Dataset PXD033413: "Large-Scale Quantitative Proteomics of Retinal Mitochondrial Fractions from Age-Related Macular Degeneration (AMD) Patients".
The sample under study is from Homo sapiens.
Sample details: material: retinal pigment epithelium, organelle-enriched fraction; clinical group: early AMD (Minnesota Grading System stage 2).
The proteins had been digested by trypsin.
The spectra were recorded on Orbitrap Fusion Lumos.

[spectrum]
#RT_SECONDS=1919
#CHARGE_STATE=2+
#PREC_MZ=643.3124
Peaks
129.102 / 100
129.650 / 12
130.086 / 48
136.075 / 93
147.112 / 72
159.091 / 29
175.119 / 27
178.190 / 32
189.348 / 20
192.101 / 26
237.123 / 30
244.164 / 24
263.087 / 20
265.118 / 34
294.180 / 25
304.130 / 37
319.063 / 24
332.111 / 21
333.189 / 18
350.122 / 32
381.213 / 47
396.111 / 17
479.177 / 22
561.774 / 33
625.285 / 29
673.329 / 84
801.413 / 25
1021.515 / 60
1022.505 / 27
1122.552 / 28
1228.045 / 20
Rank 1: YTGYKGPDAWK (99%)
Mods: none
Formula: C61H84N14O17
Matched intensity: 62%
From protein: ERO1-like protein alpha (ERO1A, Q96HE7)
Residues: 188-198
Measured neutral mass: 1284.610 Da
Interpreted peaks: y1-H2O 129.102 | y1-NH3 130.086 | immonium Y 136.075 | y1 147.112 | immonium W 159.091 | a2 237.123 | b2 265.118 | b3-H2O 304.130 | y2 333.189 | y10^2+ 561.774 | y6 673.329 | y7 801.413 | y9 1021.515 | y10 1122.552